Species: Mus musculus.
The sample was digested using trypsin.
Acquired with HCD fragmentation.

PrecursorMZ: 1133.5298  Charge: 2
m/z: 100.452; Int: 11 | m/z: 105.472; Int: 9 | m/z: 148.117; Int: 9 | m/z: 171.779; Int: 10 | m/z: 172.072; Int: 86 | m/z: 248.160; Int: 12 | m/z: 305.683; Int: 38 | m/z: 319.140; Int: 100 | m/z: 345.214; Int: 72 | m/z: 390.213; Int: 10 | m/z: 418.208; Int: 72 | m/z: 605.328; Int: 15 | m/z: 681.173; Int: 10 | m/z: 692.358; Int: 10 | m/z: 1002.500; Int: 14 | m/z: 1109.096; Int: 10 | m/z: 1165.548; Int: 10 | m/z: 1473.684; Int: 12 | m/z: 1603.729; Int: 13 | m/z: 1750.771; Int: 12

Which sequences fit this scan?
- [+43.0058]-QFVVFEGNHYFYSPYPTK	90%

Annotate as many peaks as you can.
y2 = 248.16; y3 = 345.21; y5 = 605.33; y6 = 692.36; y8 = 1002.50; y9 = 1165.55; y12 = 1473.68; b1 = 172.07; b2 = 319.14; b3 = 418.21; a3 = 390.21

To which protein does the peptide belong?
Dolichyl-diphosphooligosaccharide--protein glycosyltransferase subunit 1 (Rpn1, Q91YQ5), residues 153 to 170.

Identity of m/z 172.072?
The signal at m/z 172.072 corresponds to b1, namely the first residue (Q), charge 1+.